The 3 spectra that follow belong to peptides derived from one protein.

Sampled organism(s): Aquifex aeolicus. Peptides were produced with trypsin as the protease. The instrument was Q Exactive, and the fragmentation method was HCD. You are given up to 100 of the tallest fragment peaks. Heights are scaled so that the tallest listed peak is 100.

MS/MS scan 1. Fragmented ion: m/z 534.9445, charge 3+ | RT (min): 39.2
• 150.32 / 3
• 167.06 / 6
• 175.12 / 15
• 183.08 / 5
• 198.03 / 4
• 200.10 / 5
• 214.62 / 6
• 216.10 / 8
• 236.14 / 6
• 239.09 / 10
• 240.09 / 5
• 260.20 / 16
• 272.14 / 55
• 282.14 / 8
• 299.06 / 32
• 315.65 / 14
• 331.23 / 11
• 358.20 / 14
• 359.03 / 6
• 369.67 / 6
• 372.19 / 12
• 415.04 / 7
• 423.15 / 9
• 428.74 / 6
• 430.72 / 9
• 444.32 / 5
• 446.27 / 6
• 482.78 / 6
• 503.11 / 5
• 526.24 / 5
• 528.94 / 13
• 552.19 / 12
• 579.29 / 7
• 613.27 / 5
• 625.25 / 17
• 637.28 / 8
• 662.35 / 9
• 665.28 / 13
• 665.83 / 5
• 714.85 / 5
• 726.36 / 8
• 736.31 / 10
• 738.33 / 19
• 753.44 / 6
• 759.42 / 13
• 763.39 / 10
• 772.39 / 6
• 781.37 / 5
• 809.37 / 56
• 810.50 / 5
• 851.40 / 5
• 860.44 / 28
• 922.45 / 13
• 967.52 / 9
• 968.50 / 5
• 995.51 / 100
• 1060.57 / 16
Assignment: RRDDSLPTSEATVR
Reliability: 99%
Other candidates: none found
Peak assignments:
* 175.12 = y1
* 214.62 = b3^2+
* 272.14 = b4^2+
* 315.65 = b5^2+
* 372.19 = b6^2+
* 430.72 = y8^2+
* 446.27 = y4
* 526.24 = b4-17
* 528.94 = precursor-18^3+
* 579.29 = b10^2+
* 613.27 = b5-17
* 662.35 = y6
* 714.85 = b13^2+
* 726.36 = b6-17
* 763.39 = y7
* 860.44 = y8
* 1060.57 = y10

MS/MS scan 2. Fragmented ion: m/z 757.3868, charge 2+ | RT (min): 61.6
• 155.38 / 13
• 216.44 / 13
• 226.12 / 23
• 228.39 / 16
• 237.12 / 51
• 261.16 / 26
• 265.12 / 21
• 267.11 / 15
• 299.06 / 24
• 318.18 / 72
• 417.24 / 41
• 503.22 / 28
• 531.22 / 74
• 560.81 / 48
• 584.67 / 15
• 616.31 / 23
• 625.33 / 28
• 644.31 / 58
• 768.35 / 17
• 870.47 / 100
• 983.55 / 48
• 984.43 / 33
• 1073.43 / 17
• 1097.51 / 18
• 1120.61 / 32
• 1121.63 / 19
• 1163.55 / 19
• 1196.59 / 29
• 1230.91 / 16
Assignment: TYEHINPELVGNK
Reliability: 99%
Other candidates: none found
Peak assignments:
* 237.12 = a2
* 261.16 = y2
* 265.12 = b2
* 267.11 = EH internal
* 318.18 = y3
* 417.24 = y4
* 503.22 = a4
* 531.22 = b4
* 560.81 = y10^2+
* 616.31 = a5
* 625.33 = y11^2+
* 644.31 = b5
* 870.47 = y8
* 983.55 = y9
* 984.43 = b8
* 1097.51 = b9
* 1120.61 = y10
* 1196.59 = b10

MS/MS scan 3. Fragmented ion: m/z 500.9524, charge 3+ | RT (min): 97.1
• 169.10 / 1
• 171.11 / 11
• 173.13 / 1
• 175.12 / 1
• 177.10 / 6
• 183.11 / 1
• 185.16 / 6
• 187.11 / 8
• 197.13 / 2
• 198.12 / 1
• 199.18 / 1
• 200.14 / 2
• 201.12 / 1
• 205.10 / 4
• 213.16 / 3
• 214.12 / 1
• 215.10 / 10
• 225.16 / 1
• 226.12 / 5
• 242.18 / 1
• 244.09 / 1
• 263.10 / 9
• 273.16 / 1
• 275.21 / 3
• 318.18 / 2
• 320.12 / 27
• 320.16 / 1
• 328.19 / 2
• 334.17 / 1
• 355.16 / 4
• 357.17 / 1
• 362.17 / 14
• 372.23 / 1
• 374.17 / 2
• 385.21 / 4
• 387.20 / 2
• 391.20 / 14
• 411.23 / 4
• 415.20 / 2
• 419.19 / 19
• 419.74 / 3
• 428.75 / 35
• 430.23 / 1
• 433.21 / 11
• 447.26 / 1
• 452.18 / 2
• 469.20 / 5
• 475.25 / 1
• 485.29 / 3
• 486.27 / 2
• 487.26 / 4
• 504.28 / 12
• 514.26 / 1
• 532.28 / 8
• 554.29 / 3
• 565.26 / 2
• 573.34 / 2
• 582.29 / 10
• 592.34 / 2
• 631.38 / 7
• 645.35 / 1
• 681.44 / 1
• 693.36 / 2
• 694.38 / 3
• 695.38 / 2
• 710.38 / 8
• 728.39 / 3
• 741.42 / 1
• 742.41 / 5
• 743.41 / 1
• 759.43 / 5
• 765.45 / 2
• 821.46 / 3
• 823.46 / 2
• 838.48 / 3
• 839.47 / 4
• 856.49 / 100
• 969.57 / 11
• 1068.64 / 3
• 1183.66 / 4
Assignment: LGFDVIPQENLKK
Reliability: 99%
Other candidates: none found
Peak assignments:
* 171.11 = b2
* 177.10 = GF-28 internal
* 185.16 = VI-28 internal
* 187.11 = DV-28 internal
* 198.12 = PQ-28 internal
* 205.10 = GF internal
* 213.16 = VI internal
* 215.10 = DV internal
* 226.12 = PQ internal
* 242.18 = LK internal
* 244.09 = EN internal
* 263.10 = FD internal
* 275.21 = y2
* 318.18 = b3
* 320.12 = GFD internal
* 328.19 = DVI internal
* 355.16 = PQE internal
* 357.17 = ENL internal
* 362.17 = FDV internal
* 415.20 = b4-18
* 419.19 = GFDV internal
* 419.74 = y7-18^2+
* 428.75 = y7^2+
* 433.21 = b4
* 469.20 = PQEN internal
* 485.29 = y8^2+
* 504.28 = a5
* 514.26 = b5-18
* 532.28 = b5
* 582.29 = PQENL internal
* 592.34 = y10^2+
* 631.38 = y5
* 645.35 = b6
* 694.38 = y12^2+
* 710.38 = PQENLK internal
* 741.42 = y6-18
* 742.41 = b7
* 759.43 = y6
* 838.48 = y7-18
* 856.49 = y7
* 969.57 = y8
* 1068.64 = y9
* 1183.66 = y10

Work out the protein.
(R)-citramalate synthase (cimA, O66682).

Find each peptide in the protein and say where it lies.
LGFDVIPQENLKK (257-269), TYEHINPELVGNK (314-326), RRDDSLPTSEATVR (409-422).

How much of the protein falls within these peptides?
8% of the sequence (40 out of 528 residues).